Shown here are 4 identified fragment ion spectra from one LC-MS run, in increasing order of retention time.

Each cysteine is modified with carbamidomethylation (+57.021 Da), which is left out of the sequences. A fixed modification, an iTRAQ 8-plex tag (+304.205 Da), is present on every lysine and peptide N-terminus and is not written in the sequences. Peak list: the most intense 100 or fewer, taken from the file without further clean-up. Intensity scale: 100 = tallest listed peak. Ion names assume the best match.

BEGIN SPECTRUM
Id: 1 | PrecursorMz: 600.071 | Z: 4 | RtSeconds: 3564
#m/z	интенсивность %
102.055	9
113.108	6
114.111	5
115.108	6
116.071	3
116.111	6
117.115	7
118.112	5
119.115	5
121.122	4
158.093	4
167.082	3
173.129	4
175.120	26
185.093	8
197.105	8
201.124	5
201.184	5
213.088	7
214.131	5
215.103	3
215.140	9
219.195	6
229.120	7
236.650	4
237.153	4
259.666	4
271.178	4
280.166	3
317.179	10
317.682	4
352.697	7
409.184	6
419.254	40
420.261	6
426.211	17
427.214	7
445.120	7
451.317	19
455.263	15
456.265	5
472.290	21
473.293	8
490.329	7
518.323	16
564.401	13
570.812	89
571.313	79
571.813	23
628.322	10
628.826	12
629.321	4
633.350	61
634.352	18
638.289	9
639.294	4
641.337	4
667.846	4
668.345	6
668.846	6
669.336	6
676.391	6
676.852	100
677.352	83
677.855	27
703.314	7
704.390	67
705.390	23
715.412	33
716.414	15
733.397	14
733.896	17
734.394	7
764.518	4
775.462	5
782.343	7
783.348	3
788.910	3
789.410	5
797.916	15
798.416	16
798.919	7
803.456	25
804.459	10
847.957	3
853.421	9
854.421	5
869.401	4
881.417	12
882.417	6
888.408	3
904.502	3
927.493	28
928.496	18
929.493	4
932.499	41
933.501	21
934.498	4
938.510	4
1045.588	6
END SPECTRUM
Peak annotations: y1 (175.120), y4 (472.290), y4 2+ (236.650), y7 (715.412), y9 (927.493), y11 2+ (570.812), y12 2+ (628.322), y13 2+ (676.852), y14 2+ (733.397), y15 2+ (797.916), b1 (419.254), b2 (518.323), b3 (633.350), b4 (704.390), b5 (803.456), b6 (932.499), b7 (1045.588), y1-NH3 (158.093), y2-NH3 (271.178), y4-NH3 (455.263), y13-H2O 2+ (667.846), y13-NH3 2+ (668.345), y15-H2O 2+ (788.910), y15-NH3 2+ (789.410), a2 (490.329), a4 (676.391), a5 (775.462), a6 (904.502), PS-H2O internal (167.082), SL-CO internal (173.129), PS internal (185.093), SL internal (201.124), PD internal (213.088), GR internal (214.131), VD internal (215.103), VE internal (229.120), PDGR internal (426.211), PDGRPD internal (638.289), imm E (102.055), reporter ion (113.108), reporter ion (114.111), reporter ion (115.108), reporter ion (116.111), reporter ion (117.115), reporter ion (118.112), reporter ion (119.115), reporter ion (121.122), b1 iso1 (420.261), PDGR internal iso1 (427.214), y4-NH3 iso1 (456.265), y4 iso1 (473.293), y11 2+ iso1 (571.313), y11 2+ iso2 (571.813), y12 2+ iso1 (628.826), y12 2+ iso2 (629.321), b3 iso1 (634.352), PDGRPD internal iso1 (639.294), y13-NH3 2+ iso1 (668.846), y13 2+ iso1 (677.352), y13 2+ iso2 (677.855), b4 iso1 (705.390), y7 iso1 (716.414), y14 2+ iso1 (733.896), y14 2+ iso2 (734.394), y15 2+ iso1 (798.416), y15 2+ iso2 (798.919), b5 iso1 (804.459), y9 iso1 (928.496), y9 iso2 (929.493), b6 iso1 (933.501), b6 iso2 (934.498)
Possible sequences:
* NVDAVEIPDGRPDSGVPSLR (prob. 99%)
Formula: C95[13C]7H169N30[15N]O35 | Calculated mass: 2396.2603 Da | Neutral mass: 2396.255 Da | Residues the ladder does not order: G10-R11, P12-D13, S14-V16, P17-L19

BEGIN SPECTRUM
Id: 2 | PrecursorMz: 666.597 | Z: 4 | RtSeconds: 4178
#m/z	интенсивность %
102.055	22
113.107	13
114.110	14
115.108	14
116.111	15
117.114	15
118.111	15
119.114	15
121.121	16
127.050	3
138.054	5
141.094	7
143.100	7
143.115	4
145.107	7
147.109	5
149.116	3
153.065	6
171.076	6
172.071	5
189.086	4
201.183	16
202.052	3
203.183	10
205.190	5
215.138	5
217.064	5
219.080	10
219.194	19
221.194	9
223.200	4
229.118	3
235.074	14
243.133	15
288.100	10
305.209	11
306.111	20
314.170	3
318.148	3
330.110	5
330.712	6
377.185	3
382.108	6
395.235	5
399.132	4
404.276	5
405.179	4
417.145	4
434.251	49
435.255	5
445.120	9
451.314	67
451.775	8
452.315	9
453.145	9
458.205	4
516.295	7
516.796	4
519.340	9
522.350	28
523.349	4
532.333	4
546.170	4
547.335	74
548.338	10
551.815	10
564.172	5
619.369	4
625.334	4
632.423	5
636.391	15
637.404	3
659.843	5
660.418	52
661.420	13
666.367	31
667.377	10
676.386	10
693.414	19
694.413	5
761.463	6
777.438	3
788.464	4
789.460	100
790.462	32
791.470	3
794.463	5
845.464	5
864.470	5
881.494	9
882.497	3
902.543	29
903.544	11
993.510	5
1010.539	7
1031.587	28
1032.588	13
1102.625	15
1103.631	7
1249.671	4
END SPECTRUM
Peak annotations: y1 (451.314), y2 (522.350), y3 (636.391), y4 (693.414), y5 (794.463), y6 (881.494), y7 (1010.539), b1 (434.251), b2 (547.335), b3 (660.418), b4 (789.460), b5 (902.543), b6 (1031.587), b7 (1102.625), b8 (1249.671), y3-NH3 (619.369), y4-NH3 (676.386), y5-NH3 (777.438), y6-NH3 (864.470), y7-NH3 (993.510), a2 (519.340), a3 (632.423), a4 (761.463), ST-H2O internal (171.076), GN internal (172.071), ST internal (189.086), LE-CO internal (215.138), M(ox)S-H2O internal (217.064), AM(ox) internal (219.080), VE internal (229.118), M(ox)S internal (235.074), LE internal (243.133), AM(ox)S-H2O internal (288.100), AM(ox)S internal (306.111), LEA internal (314.170), M(ox)AV internal (318.148), M(ox)SM(ox) internal (382.108), SM(ox)AV internal (405.179), AM(ox)SM(ox) internal (453.145), imm E (102.055), cleaved tag (305.209), reporter ion (113.107), reporter ion (114.110), reporter ion (115.108), reporter ion (116.111), reporter ion (117.114), reporter ion (118.111), reporter ion (119.114), reporter ion (121.121), b1 iso1 (435.255), y1 iso1 (452.315), y2 iso1 (523.349), b2 iso1 (548.338), y3 iso1 (637.404), b3 iso1 (661.420), y4 iso1 (694.413), b4 iso1 (790.462), b4 iso2 (791.470), y6 iso1 (882.497), b5 iso1 (903.544), b6 iso1 (1032.588), b7 iso1 (1103.631)
Possible sequences:
* ELLELEAM(ox)SM(ox)AVESTGNAK (prob. 99%)
Formula: C98[13C]14H191N27[15N]2O40S2 | Calculated mass: 2662.3655 Da | Neutral mass: 2662.359 Da | Residues the ladder does not order: S9-V12

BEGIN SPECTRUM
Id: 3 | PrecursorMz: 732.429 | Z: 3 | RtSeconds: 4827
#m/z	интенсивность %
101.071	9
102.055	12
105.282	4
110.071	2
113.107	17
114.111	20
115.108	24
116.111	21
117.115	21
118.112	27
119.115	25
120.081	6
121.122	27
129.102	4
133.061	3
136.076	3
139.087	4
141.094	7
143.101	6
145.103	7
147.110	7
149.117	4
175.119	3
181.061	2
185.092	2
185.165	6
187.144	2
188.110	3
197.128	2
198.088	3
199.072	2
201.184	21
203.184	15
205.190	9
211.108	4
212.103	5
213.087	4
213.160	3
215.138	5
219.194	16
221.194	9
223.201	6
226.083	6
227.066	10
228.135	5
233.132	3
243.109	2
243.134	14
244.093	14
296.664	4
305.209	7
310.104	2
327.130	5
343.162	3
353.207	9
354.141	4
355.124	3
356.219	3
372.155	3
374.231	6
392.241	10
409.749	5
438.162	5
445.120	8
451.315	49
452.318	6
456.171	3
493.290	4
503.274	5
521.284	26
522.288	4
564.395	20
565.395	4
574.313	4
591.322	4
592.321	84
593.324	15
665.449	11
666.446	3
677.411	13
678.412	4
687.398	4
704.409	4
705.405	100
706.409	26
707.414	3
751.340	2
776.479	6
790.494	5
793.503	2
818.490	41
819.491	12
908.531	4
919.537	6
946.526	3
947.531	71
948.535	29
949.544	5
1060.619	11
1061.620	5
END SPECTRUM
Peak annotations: y1 (451.315), y2 (564.395), y3 (665.449), y4 (793.503), y5 (908.531), b1 (392.241), b2 (521.284), b3 (592.321), b4 (705.405), b5 (818.490), b6 (947.531), b7 (1060.619), y4-NH3 (776.479), b2-H2O (503.274), b3-H2O (574.313), b4-H2O (687.398), a2 (493.290), a4 (677.411), a5 (790.494), a6 (919.537), LV-CO internal (185.165), TL-CO internal (187.144), TL-H2O internal (197.128), LV internal (213.160), TL internal (215.138), VQ internal (228.135), LE internal (243.134), QD internal (244.093), VQD internal (343.162), LLE internal (356.219), QDQ internal (372.155), imm Q (101.071), imm E (102.055), cleaved tag (305.209), reporter ion (113.107), reporter ion (114.111), reporter ion (115.108), reporter ion (116.111), reporter ion (117.115), reporter ion (118.112), reporter ion (119.115), reporter ion (121.122), y1 iso1 (452.318), b2 iso1 (522.288), y2 iso1 (565.395), b3 iso1 (593.324), y3 iso1 (666.446), a4 iso1 (678.412), b4 iso1 (706.409), b4 iso2 (707.414), b5 iso1 (819.491), b6 iso1 (948.535), b6 iso2 (949.544), b7 iso1 (1061.620)
Possible sequences:
* SEALLELVQDQTLK (prob. 99%)
Formula: C83[13C]14H167N23[15N]2O31 | Calculated mass: 2194.2670 Da | Neutral mass: 2194.265 Da | Residues the ladder does not order: V8-Q9

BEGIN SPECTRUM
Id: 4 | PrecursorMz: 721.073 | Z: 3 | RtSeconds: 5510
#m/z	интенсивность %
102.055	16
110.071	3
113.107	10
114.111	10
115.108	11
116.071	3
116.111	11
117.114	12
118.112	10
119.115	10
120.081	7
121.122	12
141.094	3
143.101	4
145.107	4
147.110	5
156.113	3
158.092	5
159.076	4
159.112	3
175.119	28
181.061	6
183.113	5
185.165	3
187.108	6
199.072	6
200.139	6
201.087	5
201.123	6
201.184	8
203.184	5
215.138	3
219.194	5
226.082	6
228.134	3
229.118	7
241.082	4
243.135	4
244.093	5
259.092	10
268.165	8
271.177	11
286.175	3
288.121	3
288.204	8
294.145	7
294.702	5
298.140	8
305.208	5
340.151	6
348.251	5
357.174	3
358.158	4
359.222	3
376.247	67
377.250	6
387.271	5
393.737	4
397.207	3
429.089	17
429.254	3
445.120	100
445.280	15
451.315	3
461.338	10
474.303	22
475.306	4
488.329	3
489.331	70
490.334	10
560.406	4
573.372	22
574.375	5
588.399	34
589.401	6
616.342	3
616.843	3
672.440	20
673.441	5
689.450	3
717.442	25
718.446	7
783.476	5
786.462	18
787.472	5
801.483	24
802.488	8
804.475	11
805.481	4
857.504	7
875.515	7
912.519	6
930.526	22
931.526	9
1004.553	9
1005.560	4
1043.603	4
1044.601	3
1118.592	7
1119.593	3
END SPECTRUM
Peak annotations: y1 (175.119), y2 (288.204), y3 (387.271), y4 (474.303), y5 (573.372), y6 (672.440), y7 (801.483), y8 (930.526), y9 (1043.603), b1 (376.247), b2 (489.331), b3 (588.399), b4 (717.442), b5 (804.475), b6 (875.515), b7 (1004.553), b8 (1118.592), y1-NH3 (158.092), y2-NH3 (271.177), y7-H2O (783.476), y8-H2O (912.519), b5-H2O (786.462), b6-H2O (857.504), a1 (348.251), a2 (461.338), a3 (560.406), a4 (689.450), SA internal (159.076), VS-CO internal (159.112), VS internal (187.108), NL-CO internal (200.139), AE internal (201.087), VE-CO internal (201.123), LE-CO internal (215.138), EN-H2O internal (226.082), NL internal (228.134), VE internal (229.118), EE-H2O internal (241.082), LE internal (243.135), EN internal (244.093), EE internal (259.092), VVS-H2O internal (268.165), VVS internal (286.175), ESA internal (288.121), EEV-H2O internal (340.151), ENL internal (357.174), EEV internal (358.158), imm E (102.055), cleaved tag (305.208), reporter ion (113.107), reporter ion (114.111), reporter ion (115.108), reporter ion (116.111), reporter ion (117.114), reporter ion (118.112), reporter ion (119.115), reporter ion (121.122), b1 iso1 (377.250), y4 iso1 (475.306), b2 iso1 (490.334), y5 iso1 (574.375), b3 iso1 (589.401), y6 iso1 (673.441), b4 iso1 (718.446), b5-H2O iso1 (787.472), y7 iso1 (802.488), b5 iso1 (805.481), y8 iso1 (931.526), b7 iso1 (1005.560), y9 iso1 (1044.601), b8 iso1 (1119.593)
Possible sequences:
* AIVESAENLEEVVSVLR (prob. 99%)
Formula: C87[13C]7H161N24[15N]O32 | Calculated mass: 2160.1945 Da | Neutral mass: 2160.197 Da | Residues the ladder does not order: none

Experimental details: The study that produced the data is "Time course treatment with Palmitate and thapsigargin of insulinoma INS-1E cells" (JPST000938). Sample species: Rattus rattus. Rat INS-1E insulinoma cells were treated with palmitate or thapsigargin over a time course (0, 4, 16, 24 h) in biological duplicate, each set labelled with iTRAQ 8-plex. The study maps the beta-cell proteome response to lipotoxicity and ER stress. Experimental condition: material: INS-1E insulinoma cells; strain: INS-1E. Enzyme: trypsin. Precursors were fragmented using HCD; instrument: LTQ Orbitrap Velos.